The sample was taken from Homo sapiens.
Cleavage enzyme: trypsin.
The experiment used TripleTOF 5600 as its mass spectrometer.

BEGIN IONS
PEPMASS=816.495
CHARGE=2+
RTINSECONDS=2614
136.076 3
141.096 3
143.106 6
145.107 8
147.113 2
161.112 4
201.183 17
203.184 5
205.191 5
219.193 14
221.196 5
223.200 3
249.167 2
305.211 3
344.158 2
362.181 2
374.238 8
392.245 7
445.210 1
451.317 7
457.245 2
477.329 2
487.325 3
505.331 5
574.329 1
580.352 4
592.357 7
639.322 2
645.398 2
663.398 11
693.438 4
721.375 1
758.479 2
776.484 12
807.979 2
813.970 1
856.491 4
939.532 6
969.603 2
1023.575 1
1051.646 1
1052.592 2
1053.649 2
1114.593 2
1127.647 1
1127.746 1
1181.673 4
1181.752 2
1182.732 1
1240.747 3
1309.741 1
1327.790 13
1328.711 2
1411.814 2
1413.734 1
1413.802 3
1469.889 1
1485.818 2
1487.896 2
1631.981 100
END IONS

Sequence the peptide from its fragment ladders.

The neutral mass calculated from the precursor m/z 816.495 and charge 2+ is 1630.975 Da.

For the y series, read from the C-terminus and start from water plus a proton (19.018):
y1 451.317: +432.299 = K(+304.21)
y2 580.352: +129.035 = E
y3 693.438: +113.086 = L/I
y5 969.603: +276.165 = a gap consistent with L/I + Y
y? 1240.747: +271.144 = a gap consistent with D + R
What is left from the last y ion to MH+: 391.24 = S with the terminal +304.21

b-ion series, N-terminus onward, starting at 1.007 (a proton):
b1 392.245: +391.238 = S with the terminal +304.21
b2 505.331: +113.086 = L/I
b3 592.357: +87.026 = S
b4 663.398: +71.041 = A
b5 776.484: +113.086 = L/I
b6 939.532: +163.048 = Y
b8 1181.673: +242.141 = a gap consistent with E + L/I
Subtract the last b ion from the whole peptide (MH+, less water): 432.30 = K(+304.21)

Assigned peptide [iTRAQ8plex]-SLSAIYLEK[iTRAQ8plex], theoretical mass 1630.976 Da. Note that the steps do not separate L from I.

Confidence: 0.99
Fragment assignments: y1 +K[iTRAQ8plex] (451.32), y2 +E (580.35), y3 +L (693.44), y5 +IY (969.60), y7 +SA (1127.65), y8 +L (1240.75), b1 +[iTRAQ8plex]-S (392.25), b2 +L (505.33), b3 +S (592.36), b4 +A (663.40), b5 +I (776.48), b6 +Y (939.53), b8 +LE (1181.67), b2-H2O (487.33), b4-H2O (645.40), b5-H2O (758.48), a2 (477.33), precursor-NH3++ (807.98), precursor (1631.98), imm(Y) (136.08), whole tag (305.21)